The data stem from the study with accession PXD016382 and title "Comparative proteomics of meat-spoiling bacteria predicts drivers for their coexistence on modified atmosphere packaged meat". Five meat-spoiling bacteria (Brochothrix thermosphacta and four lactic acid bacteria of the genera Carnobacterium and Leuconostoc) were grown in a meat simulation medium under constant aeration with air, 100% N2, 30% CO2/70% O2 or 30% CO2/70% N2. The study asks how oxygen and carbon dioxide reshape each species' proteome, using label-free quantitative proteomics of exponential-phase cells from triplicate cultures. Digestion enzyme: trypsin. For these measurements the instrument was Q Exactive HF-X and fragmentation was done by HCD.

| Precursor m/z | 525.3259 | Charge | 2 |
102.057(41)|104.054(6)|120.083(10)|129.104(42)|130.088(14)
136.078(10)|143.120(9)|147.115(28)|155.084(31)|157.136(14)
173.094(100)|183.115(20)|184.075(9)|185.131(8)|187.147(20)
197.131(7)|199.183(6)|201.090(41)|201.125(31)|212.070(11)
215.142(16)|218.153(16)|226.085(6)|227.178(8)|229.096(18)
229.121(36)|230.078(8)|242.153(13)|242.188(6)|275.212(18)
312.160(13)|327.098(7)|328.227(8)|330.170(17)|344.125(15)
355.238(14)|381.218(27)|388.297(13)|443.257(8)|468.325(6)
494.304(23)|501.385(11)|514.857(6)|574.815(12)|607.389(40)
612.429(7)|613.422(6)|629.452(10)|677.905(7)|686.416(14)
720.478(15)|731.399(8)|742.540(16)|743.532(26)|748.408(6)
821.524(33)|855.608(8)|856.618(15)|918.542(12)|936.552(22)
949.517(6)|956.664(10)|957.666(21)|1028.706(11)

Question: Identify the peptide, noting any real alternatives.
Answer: LDTLLLYAK (0.99)

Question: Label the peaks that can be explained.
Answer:
m/z 129.104: y1-H2O
m/z 130.088: y1-NH3
m/z 136.078: Y immonium
m/z 147.115: y1
m/z 201.125: a2
m/z 218.153: y2
m/z 229.121: b2
m/z 312.160: b3-H2O
m/z 328.227: int. TLL
m/z 330.170: b3
m/z 381.218: y3
m/z 443.257: b4
m/z 494.304: y4
m/z 607.389: y5
m/z 720.478: y6
m/z 821.524: y7
m/z 918.542: y8-H2O
m/z 936.552: y8
Probable second peptide in the scan: AENNDATILQLLKK, 3+, precursor 524.31. Ions: b2 201.090, y2 275.212, y3 388.297, y4 501.385, y7 855.608, y8 956.664